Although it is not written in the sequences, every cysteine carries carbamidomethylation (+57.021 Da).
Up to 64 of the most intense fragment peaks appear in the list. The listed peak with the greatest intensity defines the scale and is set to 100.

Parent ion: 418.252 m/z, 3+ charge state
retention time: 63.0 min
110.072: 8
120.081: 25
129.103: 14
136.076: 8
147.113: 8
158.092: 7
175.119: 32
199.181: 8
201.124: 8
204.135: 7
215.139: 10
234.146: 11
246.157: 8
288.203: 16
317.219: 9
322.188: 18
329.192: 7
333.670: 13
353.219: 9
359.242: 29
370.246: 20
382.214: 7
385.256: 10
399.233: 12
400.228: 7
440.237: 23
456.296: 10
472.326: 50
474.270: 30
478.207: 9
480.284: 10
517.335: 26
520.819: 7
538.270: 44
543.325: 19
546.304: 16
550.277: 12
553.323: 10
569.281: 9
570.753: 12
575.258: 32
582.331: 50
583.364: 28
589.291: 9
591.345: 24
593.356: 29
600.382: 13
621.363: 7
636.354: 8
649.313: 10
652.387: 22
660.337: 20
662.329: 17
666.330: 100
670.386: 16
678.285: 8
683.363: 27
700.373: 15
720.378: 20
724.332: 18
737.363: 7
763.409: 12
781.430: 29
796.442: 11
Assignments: y1 at 175.119, y2 at 246.157, y3 at 359.242, y4 at 472.326, y5 at 600.382, b3 at 370.246, b5 at 582.331, b7 at 781.430, y1-NH3 at 158.092, y5-NH3 at 583.364, b3-NH3 at 353.219, b7-H2O at 763.409, b7-H2O++ at 382.214
Assignment: KQLPDAQLLAR
Probability: 99%
Mods: none
Theoretical neutral mass: 1251.7299 Da
Share of listed intensity explained: 26%
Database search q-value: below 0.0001
From protein: Prostaglandin G/H synthase 1 (PTGS1, P23219)
Location: 168-178
Taxon: Homo sapiens
Neutral mass: 1251.734 Da
Order not fixed by the main ion series: K1-L3, P4-D5

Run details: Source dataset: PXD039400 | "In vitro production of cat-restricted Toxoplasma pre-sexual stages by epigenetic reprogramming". Organisms in this study: Homo sapiens and Toxoplasma gondii RH. Conditions of this sample: strain: RH AP2XII-1 mAID / AP2XI-2 mAID; material: infected human foreskin fibroblast cells; genotype: AP2XII-1 and AP2XI-2 conditional double knockdown (auxin-inducible degron); treatment: indole-3-acetic acid (AP2 depletion); time: 48 h; medium: DMEM with 10% fetal bovine serum. Peptides were produced with trypsin as the protease. Note that the instrument was Q Exactive HF.